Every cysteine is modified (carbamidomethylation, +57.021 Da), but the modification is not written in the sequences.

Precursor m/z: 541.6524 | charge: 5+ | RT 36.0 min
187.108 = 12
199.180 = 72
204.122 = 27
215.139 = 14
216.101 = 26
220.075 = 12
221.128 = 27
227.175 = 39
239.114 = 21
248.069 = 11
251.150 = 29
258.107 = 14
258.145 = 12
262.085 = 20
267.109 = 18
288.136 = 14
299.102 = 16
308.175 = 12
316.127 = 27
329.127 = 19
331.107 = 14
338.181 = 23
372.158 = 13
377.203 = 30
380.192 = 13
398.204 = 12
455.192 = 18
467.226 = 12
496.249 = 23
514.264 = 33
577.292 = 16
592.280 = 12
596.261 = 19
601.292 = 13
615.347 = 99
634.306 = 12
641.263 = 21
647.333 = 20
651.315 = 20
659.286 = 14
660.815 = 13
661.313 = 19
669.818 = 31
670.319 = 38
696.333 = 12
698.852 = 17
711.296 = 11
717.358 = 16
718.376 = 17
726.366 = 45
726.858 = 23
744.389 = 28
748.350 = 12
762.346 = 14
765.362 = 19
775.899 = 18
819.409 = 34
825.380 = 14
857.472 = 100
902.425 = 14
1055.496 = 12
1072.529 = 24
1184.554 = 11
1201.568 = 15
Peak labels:
mz,ion
377.203,y3 +TEK
514.264,y4 +H
651.315,y5 +H
765.362,y6 +N
902.425,y7 +H
1072.529,y9 +GL
1201.568,y10 +E
601.292,y10(2+)
669.818,y11(2+) +H
726.366,y12(2+) +L
775.899,y13(2+) +V
819.409,y14(2+) +S
316.127,b2 +WE
659.286,b6
258.145,y2-H2O
496.249,y4-H2O
634.306,y5-NH3
748.350,y6-NH3
1055.496,y9-NH3
1184.554,y10-NH3
592.280,y10-H2O(2+)
660.815,y11-H2O(2+)
661.313,y11-NH3(2+)
717.358,y12-H2O(2+)
641.263,b6-H2O
288.136,a2
258.107,int EAG
380.192,int LHE
670.319,y11(2+) iso1
Candidates:
#1 WEAGNTFTCSVLHEGLHNHHTEK 0.99
PTMs: only the fixed ones
Chemical formula: C117H170N36O37S
Share of listed intensity explained: 40%
Cleavages seen: 13 of 22
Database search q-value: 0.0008
Precursor neutral mass: 2703.226 Da
Termini: one end was not made by the enzyme
Residues whose order the peaks leave open: W1-E2, A3-T6, F7-C9, G15-L16, T21-K23

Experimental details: Digest: trypsin. MS2 spectra: HCD, acquired on Q Exactive.